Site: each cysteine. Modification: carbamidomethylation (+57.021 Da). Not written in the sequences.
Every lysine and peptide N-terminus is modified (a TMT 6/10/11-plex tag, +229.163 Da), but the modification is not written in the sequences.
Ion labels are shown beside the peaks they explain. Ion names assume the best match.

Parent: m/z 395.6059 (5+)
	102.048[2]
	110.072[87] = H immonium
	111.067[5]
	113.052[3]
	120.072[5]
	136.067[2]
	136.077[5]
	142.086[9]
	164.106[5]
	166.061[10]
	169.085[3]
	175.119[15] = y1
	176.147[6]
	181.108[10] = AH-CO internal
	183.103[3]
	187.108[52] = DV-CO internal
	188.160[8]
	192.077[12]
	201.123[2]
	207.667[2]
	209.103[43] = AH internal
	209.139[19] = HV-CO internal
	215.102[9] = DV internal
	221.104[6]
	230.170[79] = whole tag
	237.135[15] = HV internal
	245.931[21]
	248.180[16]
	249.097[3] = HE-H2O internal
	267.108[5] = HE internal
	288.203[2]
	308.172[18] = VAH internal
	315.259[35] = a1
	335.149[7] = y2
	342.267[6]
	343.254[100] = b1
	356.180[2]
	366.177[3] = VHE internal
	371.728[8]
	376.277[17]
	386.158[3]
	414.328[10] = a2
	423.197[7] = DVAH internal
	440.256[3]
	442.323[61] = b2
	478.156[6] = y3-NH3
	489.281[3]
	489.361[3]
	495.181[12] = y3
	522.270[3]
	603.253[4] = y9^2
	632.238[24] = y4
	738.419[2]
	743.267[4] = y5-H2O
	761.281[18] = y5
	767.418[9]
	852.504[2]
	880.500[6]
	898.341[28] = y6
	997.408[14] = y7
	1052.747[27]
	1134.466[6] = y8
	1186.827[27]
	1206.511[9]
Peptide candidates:
  LVLDVAHVHEHCCR | 0.99
Error: +0.2 ppm
Bond coverage: 11 of 13
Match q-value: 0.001
Residues the ladder does not order: L3-V5

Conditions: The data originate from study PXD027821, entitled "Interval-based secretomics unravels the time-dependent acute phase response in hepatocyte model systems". The sample derives from Homo sapiens. Recorded for this sample: material: secretome (cell culture supernatant). Protease for the digest: trypsin. MS used: Q Exactive.